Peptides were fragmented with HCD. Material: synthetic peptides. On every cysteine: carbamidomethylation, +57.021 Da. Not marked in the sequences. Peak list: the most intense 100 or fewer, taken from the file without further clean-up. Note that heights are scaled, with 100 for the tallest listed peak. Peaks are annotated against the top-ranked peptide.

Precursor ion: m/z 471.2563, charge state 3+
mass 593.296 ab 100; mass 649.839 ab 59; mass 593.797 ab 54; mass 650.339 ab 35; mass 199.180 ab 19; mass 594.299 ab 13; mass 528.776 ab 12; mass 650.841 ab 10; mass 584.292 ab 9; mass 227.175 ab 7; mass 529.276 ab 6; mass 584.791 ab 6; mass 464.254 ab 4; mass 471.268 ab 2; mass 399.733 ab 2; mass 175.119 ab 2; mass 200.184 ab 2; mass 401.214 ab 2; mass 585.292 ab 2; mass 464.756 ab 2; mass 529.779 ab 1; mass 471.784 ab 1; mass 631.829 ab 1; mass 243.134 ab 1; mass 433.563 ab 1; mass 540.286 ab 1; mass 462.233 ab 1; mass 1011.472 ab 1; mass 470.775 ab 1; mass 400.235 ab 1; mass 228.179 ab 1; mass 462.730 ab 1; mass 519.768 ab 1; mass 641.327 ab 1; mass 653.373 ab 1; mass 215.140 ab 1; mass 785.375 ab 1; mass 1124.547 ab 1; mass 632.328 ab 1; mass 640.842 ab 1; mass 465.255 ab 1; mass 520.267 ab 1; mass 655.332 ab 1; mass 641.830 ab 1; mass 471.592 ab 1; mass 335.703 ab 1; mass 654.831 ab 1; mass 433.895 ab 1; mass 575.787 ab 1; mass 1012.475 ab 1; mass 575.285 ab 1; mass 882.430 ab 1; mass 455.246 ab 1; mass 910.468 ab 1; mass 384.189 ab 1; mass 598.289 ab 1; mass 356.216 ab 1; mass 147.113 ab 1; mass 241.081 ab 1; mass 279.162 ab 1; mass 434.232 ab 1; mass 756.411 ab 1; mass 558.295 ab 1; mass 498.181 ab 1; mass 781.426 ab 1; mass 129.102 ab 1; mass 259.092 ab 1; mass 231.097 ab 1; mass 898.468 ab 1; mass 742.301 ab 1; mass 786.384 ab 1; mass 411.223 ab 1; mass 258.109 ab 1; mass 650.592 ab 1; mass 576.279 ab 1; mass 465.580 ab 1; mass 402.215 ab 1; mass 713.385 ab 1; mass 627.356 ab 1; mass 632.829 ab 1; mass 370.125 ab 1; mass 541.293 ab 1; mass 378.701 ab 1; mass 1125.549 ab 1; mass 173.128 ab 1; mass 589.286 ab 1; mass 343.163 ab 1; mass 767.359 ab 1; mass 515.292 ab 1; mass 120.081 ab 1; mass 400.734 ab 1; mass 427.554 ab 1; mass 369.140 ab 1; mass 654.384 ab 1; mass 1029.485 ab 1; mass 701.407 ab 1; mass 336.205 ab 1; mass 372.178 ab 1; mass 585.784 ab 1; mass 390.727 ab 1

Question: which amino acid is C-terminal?
R, arginine.

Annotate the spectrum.
175.119 -> y1 +R, 401.214 -> y3 +PE, 279.162 -> y4^2 +R, 335.703 -> y5^2 +L, 399.733 -> y6^2 +Q, 464.254 -> y7^2 +E, 528.776 -> y8^2 +E, 593.296 -> y9^2 +E, 649.839 -> y10^2 +L, 433.563 -> y10^3, 227.175 -> b2 +IL, 356.216 -> b3 +E, 384.189 -> y3-17, 540.286 -> y4-17, 653.373 -> y5-17, 781.426 -> y6-17, 390.727 -> y6-18^2, 910.468 -> y7-17, 455.246 -> y7-18^2, 519.768 -> y8-18^2, 584.292 -> y9-18^2, 641.327 -> y10-17^2, 199.180 -> a2, 465.580 -> prec-17^3, 215.140 -> internal-LE-28, 231.097 -> internal-EE-28, 241.081 -> internal-EE-18, 243.134 -> internal-LE, 258.109 -> internal-EQ, 259.092 -> internal-EE, 372.178 -> internal-LEE, 200.184 -> a2 M+1, 228.179 -> b2 M+1, 336.205 -> y5^2 M+1, 400.235 -> y6^2 M+1, 400.734 -> y6^2 M+2, 402.215 -> y3 M+1, 433.895 -> y10^3 M+1, 434.232 -> y10^3 M+2, 464.756 -> y7^2 M+1, 465.255 -> y7^2 M+2, 520.267 -> y8-18^2 M+1, 529.276 -> y8^2 M+1, 529.779 -> y8^2 M+2, 541.293 -> y4-17 M+1, 584.791 -> y9-18^2 M+1, 585.292 -> y9-18^2 M+2, 593.797 -> y9^2 M+1, 594.299 -> y9^2 M+2, 641.830 -> y10-17^2 M+1, 650.339 -> y10^2 M+1, 650.841 -> y10^2 M+2

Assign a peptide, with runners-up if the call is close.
{"ILEEEQLRPER": 0.99}